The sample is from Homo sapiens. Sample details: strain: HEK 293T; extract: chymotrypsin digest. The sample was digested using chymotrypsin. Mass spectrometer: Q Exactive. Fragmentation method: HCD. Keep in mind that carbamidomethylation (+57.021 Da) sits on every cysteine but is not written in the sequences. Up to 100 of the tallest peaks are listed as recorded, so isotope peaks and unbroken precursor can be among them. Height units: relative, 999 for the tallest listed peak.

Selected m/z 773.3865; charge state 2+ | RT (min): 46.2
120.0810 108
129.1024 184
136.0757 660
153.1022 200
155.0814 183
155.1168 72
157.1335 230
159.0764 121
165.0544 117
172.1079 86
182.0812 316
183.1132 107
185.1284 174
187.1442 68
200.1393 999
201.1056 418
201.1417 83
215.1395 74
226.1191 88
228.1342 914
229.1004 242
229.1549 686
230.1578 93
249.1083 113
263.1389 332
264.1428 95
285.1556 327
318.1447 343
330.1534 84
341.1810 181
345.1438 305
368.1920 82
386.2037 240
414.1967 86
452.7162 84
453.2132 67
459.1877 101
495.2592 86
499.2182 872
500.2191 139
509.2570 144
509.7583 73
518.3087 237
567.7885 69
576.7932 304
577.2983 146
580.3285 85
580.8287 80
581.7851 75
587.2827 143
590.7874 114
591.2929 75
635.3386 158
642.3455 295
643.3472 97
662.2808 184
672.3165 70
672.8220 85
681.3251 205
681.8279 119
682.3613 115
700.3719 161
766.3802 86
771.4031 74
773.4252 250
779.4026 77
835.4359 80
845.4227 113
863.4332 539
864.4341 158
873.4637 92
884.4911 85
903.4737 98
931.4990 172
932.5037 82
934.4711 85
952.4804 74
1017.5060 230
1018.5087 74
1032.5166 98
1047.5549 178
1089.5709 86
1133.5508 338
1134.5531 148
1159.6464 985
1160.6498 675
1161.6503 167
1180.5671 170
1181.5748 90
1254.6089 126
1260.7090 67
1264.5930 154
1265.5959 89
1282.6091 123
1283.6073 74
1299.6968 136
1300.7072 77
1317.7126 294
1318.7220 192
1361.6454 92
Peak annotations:
499.2182 → y4
136.0757 → imm. Y
318.1447 → internal YPG
1133.5508 → y9
182.0812 → y1
345.1438 → y2
386.2037 → b7²⁺
157.1335 → a2
681.3251 → y11²⁺
662.2808 → y5
1047.5549 → b9
185.1284 → b2
700.3719 → internal PMTEKL
1264.5930 → y10
1134.5531 → y9 iso1
587.2827 → internal PMTEK
500.2191 → y4 iso1
681.8279 → y11²⁺ iso1
459.1877 → internal PMTE
1361.6454 → y11
1265.5959 → y10 iso1
884.4911 → b8
672.8220 → y11-H2O²⁺ iso1
771.4031 → b7
672.3165 → y11-H2O²⁺
Assignment: IAPMTEKLYPGYY
Assignment confidence: near certain, 99%
Modifications: none
Elemental formula: C74H108N14O20S
Intensity explained: 28%
Bonds covered: 8 of 12
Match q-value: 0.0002
Protein match: Procollagen-lysine,2-oxoglutarate 5-dioxygenase 1 (PLOD1, Q02809)
Residues: 620-632
Species: Homo sapiens
Measured neutral mass: 1544.758 Da